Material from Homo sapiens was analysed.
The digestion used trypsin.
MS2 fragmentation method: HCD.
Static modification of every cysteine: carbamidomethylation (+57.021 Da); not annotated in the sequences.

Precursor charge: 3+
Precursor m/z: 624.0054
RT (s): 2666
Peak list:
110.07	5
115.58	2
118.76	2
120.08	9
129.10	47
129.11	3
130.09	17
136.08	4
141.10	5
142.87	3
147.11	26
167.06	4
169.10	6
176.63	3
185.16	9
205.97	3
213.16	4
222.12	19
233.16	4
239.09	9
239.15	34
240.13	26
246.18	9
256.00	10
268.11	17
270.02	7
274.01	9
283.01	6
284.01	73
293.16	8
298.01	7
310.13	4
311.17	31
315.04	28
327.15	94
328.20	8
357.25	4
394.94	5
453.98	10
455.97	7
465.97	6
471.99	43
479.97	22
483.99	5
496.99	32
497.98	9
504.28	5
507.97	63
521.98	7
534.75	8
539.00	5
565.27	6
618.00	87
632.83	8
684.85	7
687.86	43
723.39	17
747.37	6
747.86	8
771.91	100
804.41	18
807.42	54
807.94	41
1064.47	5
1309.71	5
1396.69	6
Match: QKAPAPELDRFEELVK (confidence 90%)
Modified residues: none
Error: -2.8 ppm
Organism: Homo sapiens
Observed mass: 1868.994 Da
Order not fixed by the main ion series: Q1-K2, P6-L14
Annotated peaks:
y13++: 771.91
p-H2O+++: 618.00
y14++: 807.42
y1-H2O: 129.10
y11++: 687.86
b2-H2O: 239.15
b3-NH3: 311.17
y1: 147.11
b2-NH3: 240.13
b14-NH3++: 804.41
y12++: 723.39
y1-NH3: 130.09
y2: 246.18
b2-H2O++: 120.08
int(LV-CO): 185.16
b3: 328.20
b13-NH3++: 747.86
b13-H2O++: 747.37
int(AP): 169.10
int(AP-CO): 141.10
int(LV): 213.16